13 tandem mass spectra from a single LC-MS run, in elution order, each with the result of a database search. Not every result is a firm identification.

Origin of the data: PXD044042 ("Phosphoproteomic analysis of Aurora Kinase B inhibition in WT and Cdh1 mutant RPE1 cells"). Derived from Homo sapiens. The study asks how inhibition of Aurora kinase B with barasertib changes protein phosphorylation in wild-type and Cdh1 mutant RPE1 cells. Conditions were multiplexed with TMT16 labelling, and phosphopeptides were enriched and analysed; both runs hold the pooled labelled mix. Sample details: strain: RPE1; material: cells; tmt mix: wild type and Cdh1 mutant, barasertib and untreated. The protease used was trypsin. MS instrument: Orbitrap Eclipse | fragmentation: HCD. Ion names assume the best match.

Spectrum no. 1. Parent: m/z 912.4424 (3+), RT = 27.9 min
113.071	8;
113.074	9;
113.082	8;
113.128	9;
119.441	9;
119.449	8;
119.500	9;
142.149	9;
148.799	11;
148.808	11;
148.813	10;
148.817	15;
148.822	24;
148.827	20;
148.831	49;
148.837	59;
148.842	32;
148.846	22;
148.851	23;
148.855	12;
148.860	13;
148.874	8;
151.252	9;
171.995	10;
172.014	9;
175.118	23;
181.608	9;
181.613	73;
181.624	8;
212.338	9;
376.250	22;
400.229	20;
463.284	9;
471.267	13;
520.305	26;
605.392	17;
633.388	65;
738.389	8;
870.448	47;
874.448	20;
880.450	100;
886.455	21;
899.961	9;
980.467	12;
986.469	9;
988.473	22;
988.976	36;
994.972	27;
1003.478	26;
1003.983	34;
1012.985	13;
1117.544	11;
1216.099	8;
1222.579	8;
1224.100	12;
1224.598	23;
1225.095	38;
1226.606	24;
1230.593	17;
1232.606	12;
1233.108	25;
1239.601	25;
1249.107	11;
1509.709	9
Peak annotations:
ion	m/z
b4	633.39
b3	520.31
y1	175.12
b1	376.25
y3	400.23
a4	605.39
y4	471.27
b2	463.28
y7-H3PO4	738.39
First choice: [TMTpro]-ASGLPPTESNC[Carbamidomethyl]EVPRPS[Phospho]TAPQR
Confidence: very low
Competing matches: [TMTpro]-ASGLPPTESNC[Carbamidomethyl]EVPRPST[Phospho]APQR [very low]; [TMTpro]-ASGLPPT[Phospho]ESNC[Carbamidomethyl]EVPRPSTAPQR [very low]; [TMTpro]-ASGLPPTES[Phospho]NC[Carbamidomethyl]EVPRPSTAPQR [very low]
The doubt is over which residue is modified.

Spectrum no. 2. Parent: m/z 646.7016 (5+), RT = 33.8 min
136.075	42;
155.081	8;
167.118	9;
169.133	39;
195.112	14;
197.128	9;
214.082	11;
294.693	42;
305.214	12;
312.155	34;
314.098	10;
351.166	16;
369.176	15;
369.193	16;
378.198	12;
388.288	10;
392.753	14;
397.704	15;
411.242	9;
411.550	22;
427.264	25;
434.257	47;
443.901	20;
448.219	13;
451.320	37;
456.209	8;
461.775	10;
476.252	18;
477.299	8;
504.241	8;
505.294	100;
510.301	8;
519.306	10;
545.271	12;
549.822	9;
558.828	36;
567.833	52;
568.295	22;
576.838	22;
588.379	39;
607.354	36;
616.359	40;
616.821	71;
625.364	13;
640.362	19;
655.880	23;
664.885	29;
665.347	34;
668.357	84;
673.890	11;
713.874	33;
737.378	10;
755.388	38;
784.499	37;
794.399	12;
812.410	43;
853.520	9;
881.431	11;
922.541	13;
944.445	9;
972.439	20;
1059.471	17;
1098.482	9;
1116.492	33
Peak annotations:
ion	m/z
b2	505.29
b3	668.36
y8++	616.82
y8-H3PO4++	567.83
b1	434.26
b5	812.41
imm(Y)	136.08
y2++	294.69
y9-H3PO4++	616.36
y2	588.38
int PV-CO	169.13
b4	755.39
y4	784.50
y1	451.32
int PVD	312.16
y9++	665.35
b8	1116.49
y10++	713.87
y10-H3PO4++	664.89
y5-H3PO4++	427.26
y7++	568.30
y8+++	411.55
b6	972.44
y9+++	443.90
a3	640.36
y5++	476.25
b7	1059.47
int GPVD	369.18
int PP	195.11
y4++	392.75
cleaved tag	305.21
b5-H2O	794.40
y7-H3PO4++	519.31
b4-H2O	737.38
b8-H2O	1098.48
a6	944.45
int PP-CO	167.12
int PV	197.13
y5-H3PO4	853.52
int GP	155.08
a2	477.30
First choice: [TMTpro]-EAYSGC[Carbamidomethyl]SGPVDSEC[Carbamidomethyl]PPPPSS[Phospho]PVHK[TMTpro]
Confidence: very high

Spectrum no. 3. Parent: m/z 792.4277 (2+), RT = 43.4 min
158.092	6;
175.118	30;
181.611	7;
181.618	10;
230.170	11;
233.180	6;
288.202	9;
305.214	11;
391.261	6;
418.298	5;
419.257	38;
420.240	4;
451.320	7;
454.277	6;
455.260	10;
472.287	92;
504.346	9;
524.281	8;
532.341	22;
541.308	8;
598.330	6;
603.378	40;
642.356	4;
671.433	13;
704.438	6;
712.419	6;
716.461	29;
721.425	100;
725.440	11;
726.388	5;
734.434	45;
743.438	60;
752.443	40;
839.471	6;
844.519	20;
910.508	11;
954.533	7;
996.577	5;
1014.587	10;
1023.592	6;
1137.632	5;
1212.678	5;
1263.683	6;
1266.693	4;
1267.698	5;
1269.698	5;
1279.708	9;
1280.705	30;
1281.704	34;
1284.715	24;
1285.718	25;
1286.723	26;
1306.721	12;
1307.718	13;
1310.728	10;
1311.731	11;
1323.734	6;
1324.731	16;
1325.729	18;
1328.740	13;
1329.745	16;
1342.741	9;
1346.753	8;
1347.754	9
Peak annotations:
ion	m/z
y4	472.29
prec-H3PO4++	743.44
b3	603.38
b1	419.26
y1	175.12
b4	716.46
b2	532.34
b5	844.52
cleaved tag	305.21
b7-H3PO4	1014.59
y4-NH3	455.26
a2	504.35
y2	288.20
y5-H3PO4	541.31
y9-H3PO4	954.53
y4-H2O	454.28
y1-NH3	158.09
a1	391.26
y6-H3PO4	642.36
First choice: [TMTpro]-NIAIQTS[Phospho]PSLR
Confidence: very high

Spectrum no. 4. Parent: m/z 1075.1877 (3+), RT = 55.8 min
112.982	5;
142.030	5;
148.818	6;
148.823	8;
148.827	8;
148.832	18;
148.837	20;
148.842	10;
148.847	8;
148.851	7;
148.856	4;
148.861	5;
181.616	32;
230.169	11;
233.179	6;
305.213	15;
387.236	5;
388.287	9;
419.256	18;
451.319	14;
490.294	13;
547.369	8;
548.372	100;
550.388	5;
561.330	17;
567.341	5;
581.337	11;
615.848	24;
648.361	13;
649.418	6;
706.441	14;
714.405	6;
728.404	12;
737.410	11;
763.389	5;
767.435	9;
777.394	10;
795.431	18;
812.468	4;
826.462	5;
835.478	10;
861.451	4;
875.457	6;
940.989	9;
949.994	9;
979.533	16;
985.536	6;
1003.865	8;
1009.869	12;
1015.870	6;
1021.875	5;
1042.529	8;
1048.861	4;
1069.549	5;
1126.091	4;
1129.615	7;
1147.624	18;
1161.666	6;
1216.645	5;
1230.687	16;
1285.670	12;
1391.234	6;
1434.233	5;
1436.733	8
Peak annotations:
ion	m/z
y2	548.37
b9-H3PO4++	615.85
y9	1147.62
b1	419.26
b5	795.43
b3	561.33
b9-H3PO4	1230.69
y7	979.53
cleaved tag	305.21
y1	451.32
y4	706.44
b2	490.29
b4	648.36
b11-H3PO4++	728.40
b8++	581.34
b11++	777.39
y5	835.48
a5	767.44
prec-H3PO4+++	1042.53
y9-H2O	1129.62
y3	649.42
b13++	875.46
b8	1161.67
b13-H3PO4++	826.46
y10-H3PO4	1216.65
First choice: [TMTpro]-NAASFPLRS[Phospho]PQPVC[Carbamidomethyl]S[Phospho]PAGSEGTPK[TMTpro]
Confidence: very high

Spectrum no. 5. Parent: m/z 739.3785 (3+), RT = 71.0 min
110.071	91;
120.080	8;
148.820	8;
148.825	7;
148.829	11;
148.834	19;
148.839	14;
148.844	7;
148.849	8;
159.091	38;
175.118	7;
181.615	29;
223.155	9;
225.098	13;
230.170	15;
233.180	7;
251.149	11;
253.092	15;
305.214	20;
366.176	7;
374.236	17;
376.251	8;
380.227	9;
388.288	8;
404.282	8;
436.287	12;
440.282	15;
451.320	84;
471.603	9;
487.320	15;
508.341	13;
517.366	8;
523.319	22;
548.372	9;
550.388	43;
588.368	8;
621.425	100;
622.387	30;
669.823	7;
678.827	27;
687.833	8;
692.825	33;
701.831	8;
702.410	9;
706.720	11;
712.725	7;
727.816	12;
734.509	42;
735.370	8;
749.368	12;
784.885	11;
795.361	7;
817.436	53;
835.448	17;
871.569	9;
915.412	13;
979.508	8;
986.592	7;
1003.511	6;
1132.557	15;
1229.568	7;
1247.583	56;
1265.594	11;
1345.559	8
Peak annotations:
ion	m/z
y3	621.43
imm(H)	110.07
y1	451.32
b8-H3PO4	1247.58
b5-H3PO4	817.44
y2	550.39
y4	734.51
imm(W)	159.09
b9-H3PO4++	692.83
cleaved tag	305.21
b7-H3PO4	1132.56
b2-H3PO4	487.32
int DH	253.09
b5	915.41
int DH-CO	225.10
b10-H3PO4++	749.37
y5++	436.29
prec-H3PO4+++	706.72
b11-H3PO4++	784.89
int HL	251.15
y5	871.57
int HL-CO	223.16
b4-H3PO4	702.41
b3-H3PO4	588.37
b8	1345.56
int DHL	366.18
y6	986.59
b6-H3PO4	1003.51
First choice: [TMTpro]-S[Phospho]LTNDWEDHLAVK[TMTpro]
Confidence: very high

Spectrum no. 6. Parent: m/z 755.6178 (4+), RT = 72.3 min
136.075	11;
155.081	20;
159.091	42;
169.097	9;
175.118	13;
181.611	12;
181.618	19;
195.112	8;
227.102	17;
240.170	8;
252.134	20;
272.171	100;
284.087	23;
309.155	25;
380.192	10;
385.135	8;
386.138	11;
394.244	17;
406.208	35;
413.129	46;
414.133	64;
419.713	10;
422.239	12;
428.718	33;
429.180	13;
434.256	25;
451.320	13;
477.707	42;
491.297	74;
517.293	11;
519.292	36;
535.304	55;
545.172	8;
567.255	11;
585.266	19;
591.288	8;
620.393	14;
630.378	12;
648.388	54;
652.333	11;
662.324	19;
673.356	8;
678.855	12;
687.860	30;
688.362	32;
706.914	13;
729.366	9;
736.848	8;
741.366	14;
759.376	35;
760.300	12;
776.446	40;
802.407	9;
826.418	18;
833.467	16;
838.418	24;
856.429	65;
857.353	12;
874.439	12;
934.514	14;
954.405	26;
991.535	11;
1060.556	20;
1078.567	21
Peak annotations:
ion	m/z
y2	272.17
y8-H3PO4	856.43
b2	535.30
b3	648.39
imm(W)	159.09
y8++	477.71
b4	776.45
int PPGPGI	519.29
y7-H3PO4	759.38
int PPGPG	406.21
y8-H3PO4++	428.72
y14-H3PO4++ iso1	688.36
y14-H3PO4++	687.86
y8	954.41
int PGPG	309.16
b1	434.26
b8	1078.57
b8-H2O	1060.56
int PPG	252.13
int GP	155.08
y6-H3PO4	662.32
int PE	227.10
b5	833.47
b6	934.51
a3	620.39
y7++	429.18
y1	175.12
y6	760.30
int PGPGI	422.24
y7	857.35
b3-H2O	630.38
b7	991.54
b2-H2O	517.29
imm(Y)	136.08
y7-H3PO4++	380.19
int PA	169.10
int PP	195.11
y14++	736.85
y5-H3PO4	591.29
First choice: [TMTpro]-ETIQGTGSWGPEPPGPGIPPAYSS[Phospho]PR
Confidence: moderate
Competing matches: [TMTpro]-ETIQGTGSWGPEPPGPGIPPAYS[Phospho]SPR [very low]
The doubt is over which residue is modified.

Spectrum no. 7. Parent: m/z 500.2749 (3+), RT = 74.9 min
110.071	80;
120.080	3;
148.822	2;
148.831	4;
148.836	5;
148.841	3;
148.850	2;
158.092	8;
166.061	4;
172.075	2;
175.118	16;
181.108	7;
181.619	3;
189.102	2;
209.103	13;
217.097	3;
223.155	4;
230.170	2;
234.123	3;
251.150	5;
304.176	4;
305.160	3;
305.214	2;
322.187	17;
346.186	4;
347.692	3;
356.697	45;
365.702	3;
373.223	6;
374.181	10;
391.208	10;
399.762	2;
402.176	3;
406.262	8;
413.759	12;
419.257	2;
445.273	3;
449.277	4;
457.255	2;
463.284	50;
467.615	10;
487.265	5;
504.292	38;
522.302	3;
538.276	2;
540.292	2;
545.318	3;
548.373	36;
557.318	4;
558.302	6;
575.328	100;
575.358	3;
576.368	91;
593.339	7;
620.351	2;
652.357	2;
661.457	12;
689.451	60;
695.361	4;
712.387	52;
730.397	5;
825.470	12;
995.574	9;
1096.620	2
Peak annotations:
ion	m/z
y5-H3PO4	575.33
b3	576.37
imm(H)	110.07
b4	689.45
y6-H3PO4	712.39
b2	463.28
y6-H3PO4++	356.70
y4-H3PO4	504.29
a3	548.37
y2	322.19
y1	175.12
int HA	209.10
b5++	413.76
y7-H3PO4	825.47
a4	661.46
prec-H3PO4+++	467.62
y3-H3PO4	391.21
y9-H3PO4	995.57
b1	406.26
y1-NH3	158.09
int HA-CO	181.11
int LH	251.15
b6++	449.28
y2-H2O	304.18
int LH-CO	223.16
imm(F)	120.08
b2-H2O	445.27
y2-NH3	305.16
cleaved tag	305.21
y9-H2O++	538.28
First choice: [TMTpro]-TGLLHALS[Phospho]FR
Confidence: very high

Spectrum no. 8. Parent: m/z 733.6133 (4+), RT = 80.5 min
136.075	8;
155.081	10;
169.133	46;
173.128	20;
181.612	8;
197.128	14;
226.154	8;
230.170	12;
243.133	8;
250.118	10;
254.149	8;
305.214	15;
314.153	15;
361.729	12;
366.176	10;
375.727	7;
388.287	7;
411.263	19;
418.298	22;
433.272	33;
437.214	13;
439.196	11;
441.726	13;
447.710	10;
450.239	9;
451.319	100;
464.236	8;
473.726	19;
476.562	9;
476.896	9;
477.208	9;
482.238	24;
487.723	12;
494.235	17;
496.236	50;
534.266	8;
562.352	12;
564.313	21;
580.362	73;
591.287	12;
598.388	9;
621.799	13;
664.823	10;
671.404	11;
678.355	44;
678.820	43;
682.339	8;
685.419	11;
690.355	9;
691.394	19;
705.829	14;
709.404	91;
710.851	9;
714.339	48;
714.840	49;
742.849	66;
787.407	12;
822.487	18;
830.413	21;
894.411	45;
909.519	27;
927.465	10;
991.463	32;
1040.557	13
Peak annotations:
ion	m/z
y1	451.32
y3	709.40
y2	580.36
b5-H3PO4	894.41
b3	678.36
b1	433.27
b6-H3PO4	991.46
y5	909.52
b2	564.31
y3-H2O	691.39
y4	822.49
int PPGNAG	494.24
cleaved tag	305.21
int PPGNA	437.21
y6	1040.56
y2-H2O	562.35
int PPGN	366.18
int PPPGNA	534.27
int GPV	254.15
First choice: [TMTpro]-QMNM[Oxidation]S[Phospho]PPPGNAGPVIMSIEEK[TMTpro]
Confidence: very high

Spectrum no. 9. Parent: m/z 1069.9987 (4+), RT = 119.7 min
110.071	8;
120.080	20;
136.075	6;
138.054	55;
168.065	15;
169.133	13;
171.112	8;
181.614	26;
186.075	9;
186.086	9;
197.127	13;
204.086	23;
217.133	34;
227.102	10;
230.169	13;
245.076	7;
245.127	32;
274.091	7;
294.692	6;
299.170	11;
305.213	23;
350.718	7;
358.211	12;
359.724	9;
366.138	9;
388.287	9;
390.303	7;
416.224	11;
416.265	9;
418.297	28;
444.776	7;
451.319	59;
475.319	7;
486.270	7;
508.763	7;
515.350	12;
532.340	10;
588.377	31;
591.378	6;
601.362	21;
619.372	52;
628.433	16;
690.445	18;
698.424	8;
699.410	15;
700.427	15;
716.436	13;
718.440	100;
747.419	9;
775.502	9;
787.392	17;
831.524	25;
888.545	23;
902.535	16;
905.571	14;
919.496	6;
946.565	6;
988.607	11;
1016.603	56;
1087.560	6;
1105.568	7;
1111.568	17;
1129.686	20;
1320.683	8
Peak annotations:
ion	m/z
b5	718.44
y1	451.32
b8	1016.60
b4	619.37
int PF-CO	217.13
int PF	245.13
y2	588.38
b1	418.30
b6	831.52
cleaved tag	305.21
b7	888.55
b4-H2O	601.36
imm(F)	120.08
b9	1129.69
a5	690.45
y5	902.54
b5-H2O	700.43
y3-NH3	699.41
y3	716.44
int IPF	358.21
int LGQ	299.17
a8	988.61
b3	532.34
int GQ	186.09
y3-H2O	698.42
imm(H)	110.07
int LG	171.11
int QIPF	486.27
int ED	245.08
b2	475.32
a1	390.30
y2++	294.69
a4	591.38
First choice: [TMTpro]-LGGSVLGQIPFLQNC[Carbamidomethyl]EDEDS[Phospho]DEDDELDSVQHK[TMTpro]
Confidence: high

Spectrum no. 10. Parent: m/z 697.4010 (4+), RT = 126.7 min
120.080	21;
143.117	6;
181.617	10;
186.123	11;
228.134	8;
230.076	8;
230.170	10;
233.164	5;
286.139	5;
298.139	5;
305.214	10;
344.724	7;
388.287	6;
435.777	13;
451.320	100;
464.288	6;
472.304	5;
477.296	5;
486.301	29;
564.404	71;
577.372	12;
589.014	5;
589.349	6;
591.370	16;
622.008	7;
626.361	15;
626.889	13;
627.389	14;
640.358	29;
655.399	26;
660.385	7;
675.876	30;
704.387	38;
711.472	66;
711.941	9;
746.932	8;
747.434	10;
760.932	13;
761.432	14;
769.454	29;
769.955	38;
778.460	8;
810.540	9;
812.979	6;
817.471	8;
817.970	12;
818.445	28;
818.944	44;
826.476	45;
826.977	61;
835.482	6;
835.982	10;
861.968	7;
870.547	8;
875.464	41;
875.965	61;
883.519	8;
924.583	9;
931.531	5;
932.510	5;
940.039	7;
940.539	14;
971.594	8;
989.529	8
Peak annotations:
ion	m/z
y1	451.32
y2	564.40
y3	711.47
b13++ iso1	875.97
b13-H3PO4++ iso1	826.98
b13-H3PO4++	826.48
b12++ iso1	818.94
b13++	875.46
b10++	704.39
b12-H3PO4++ iso1	769.96
b9++	675.88
b8++	640.36
b12-H3PO4++	769.45
b6-H3PO4++	486.30
b12++	818.45
b10-H3PO4++	655.40
imm(F)	120.08
b8-H3PO4++	591.37
b9-H3PO4++ iso1	627.39
b11++ iso1	761.43
b15-H3PO4++ iso1	940.54
b9-H3PO4++	626.89
b11++	760.93
b5-H3PO4++	435.78
cleaved tag	305.21
y4	810.54
y5	924.58
b11-H3PO4++	711.94
int NI	228.13
b5-H3PO4	870.55
b6-H3PO4	971.59
int DN	230.08
b15-H3PO4++	940.04
b3++	344.72
int GLD	286.14
First choice: [TMTpro]-INRLS[Phospho]TPIAGLDNINVFLK[TMTpro]
Confidence: high
Competing matches: [TMTpro]-INRLST[Phospho]PIAGLDNINVFLK[TMTpro] [very low]
The doubt is over which residue is modified.

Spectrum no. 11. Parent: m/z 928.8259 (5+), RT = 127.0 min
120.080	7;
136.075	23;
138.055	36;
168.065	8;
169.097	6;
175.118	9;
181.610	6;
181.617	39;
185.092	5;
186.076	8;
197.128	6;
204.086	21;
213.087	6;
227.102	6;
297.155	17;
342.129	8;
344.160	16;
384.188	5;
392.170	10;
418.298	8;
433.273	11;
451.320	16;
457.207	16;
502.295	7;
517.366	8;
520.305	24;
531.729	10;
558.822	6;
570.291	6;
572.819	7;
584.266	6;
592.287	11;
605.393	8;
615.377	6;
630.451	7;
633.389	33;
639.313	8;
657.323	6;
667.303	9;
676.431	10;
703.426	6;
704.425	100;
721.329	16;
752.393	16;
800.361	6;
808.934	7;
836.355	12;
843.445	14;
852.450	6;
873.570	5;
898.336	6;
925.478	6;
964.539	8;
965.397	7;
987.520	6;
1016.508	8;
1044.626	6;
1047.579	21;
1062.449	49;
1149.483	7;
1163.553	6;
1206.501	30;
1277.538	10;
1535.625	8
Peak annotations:
ion	m/z
b4	704.43
y9	1062.45
b3	633.39
y11	1206.50
b2	520.31
imm(Y)	136.08
b7-H3PO4	1047.58
int PAQ	297.16
int PPFD	457.21
y6	721.33
y7	836.36
b1	433.27
y5	592.29
y9++	531.73
y12	1277.54
y3	392.17
a4	676.43
y1	175.12
a3	605.39
y14	1535.63
b6	964.54
int PED	342.13
imm(F)	120.08
y8	965.40
y10	1149.48
b2-H2O	502.30
int PPFDL	570.29
int AP	169.10
int EP	227.10
int PPFDLS	657.32
b3-H2O	615.38
int PAQSAE	584.27
int PAQS	384.19
int SP	185.09
First choice: [TMTpro]-QSLAPYT[Phospho]PPFDLSYLTEPAQSAETIEEAGSPEDESLGC[Carbamidomethyl]R
Confidence: high

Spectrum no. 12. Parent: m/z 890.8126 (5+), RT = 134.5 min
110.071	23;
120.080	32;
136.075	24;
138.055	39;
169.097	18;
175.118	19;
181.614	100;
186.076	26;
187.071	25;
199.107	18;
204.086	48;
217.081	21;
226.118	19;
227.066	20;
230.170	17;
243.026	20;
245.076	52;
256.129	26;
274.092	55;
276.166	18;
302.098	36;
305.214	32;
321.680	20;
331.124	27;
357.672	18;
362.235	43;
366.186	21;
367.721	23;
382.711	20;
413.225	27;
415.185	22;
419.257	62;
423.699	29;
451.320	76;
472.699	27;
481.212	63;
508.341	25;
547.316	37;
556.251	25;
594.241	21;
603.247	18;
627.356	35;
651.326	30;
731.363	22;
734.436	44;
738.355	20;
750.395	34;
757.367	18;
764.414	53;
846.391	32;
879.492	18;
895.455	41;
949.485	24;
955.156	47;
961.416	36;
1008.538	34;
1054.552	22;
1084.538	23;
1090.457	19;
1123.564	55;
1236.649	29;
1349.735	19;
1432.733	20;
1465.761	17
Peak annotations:
ion	m/z
b2	419.26
y9	1123.56
y6	764.41
b1	362.24
y7	895.46
b3	547.32
b7-H3PO4	961.42
int DEG	302.10
y5	627.36
y8	1008.54
cleaved tag	305.21
b6-H3PO4	846.39
y10	1236.65
int SQD	331.12
y3	413.23
int PAS	256.13
int PASYH	556.25
imm(Y)	136.08
imm(H)	110.07
b5-H3PO4	731.36
y6++	382.71
y11	1349.74
y1	175.12
b8-H3PO4	1090.46
y2	276.17
First choice: [TMTpro]-GGQS[Phospho]DDDEDEGVPASYHTVSLQVSQDLLDLMHTLHTR
Confidence: high

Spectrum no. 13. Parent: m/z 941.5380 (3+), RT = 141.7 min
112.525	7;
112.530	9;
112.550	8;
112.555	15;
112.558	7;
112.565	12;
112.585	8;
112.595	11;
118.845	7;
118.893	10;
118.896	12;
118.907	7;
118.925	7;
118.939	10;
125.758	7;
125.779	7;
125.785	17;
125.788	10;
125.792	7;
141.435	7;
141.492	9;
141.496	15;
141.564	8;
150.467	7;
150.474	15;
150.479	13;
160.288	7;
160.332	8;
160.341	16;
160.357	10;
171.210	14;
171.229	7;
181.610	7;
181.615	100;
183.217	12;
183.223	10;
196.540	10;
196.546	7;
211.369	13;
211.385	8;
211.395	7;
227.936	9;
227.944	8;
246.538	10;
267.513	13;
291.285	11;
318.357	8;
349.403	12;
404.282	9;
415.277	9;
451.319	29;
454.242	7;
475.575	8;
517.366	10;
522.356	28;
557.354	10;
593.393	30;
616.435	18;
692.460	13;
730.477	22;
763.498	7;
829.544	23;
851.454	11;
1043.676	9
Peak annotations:
ion	m/z
y3	593.39
y1	451.32
y2	522.36
b5	829.54
b4	730.48
b3	616.44
y4	692.46
b2	517.37
b1	404.28
b7	1043.68
y5	763.50
First choice: [TMTpro]-VLVNVLTSDQTEDVLEAVAAK[TMTpro]
Confidence: very high